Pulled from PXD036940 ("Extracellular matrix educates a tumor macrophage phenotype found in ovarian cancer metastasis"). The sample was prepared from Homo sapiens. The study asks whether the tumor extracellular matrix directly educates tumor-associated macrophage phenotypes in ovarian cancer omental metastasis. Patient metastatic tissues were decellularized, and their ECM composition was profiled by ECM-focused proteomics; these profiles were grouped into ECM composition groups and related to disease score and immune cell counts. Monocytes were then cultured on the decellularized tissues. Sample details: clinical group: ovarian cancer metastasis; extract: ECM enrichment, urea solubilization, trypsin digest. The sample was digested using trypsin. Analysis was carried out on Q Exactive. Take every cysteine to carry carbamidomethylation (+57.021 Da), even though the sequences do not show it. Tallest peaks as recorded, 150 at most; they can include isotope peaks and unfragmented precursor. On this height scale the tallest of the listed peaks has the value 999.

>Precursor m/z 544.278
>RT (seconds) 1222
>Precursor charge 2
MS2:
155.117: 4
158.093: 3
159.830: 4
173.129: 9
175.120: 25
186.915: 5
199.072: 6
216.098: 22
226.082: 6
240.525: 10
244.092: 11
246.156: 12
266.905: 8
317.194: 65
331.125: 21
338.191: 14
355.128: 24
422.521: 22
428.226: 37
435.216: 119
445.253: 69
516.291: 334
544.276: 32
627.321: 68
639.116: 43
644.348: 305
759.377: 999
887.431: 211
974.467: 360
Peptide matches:
1) LSQDQAQAAR, probability 99%
Modifications: none; Formula: C43H74N16O17; Calculated mass: 1086.5418 Da; Explained intensity: 95%; Order taken from the database: none
Peak labels: 158.093 [y1-NH3], 173.129 [a2], 175.120 [y1], 216.098 [internal SQ], 244.092 [internal QD], 246.156 [y2], 317.194 [y3], 331.125 [internal SQD], 428.226 [y4-NH3], 435.216 [y8-H2O++], 445.253 [y4], 516.291 [y5], 544.276 [precursor++], 627.321 [y6-NH3], 644.348 [y6], 759.377 [y7], 887.431 [y8], 974.467 [y9]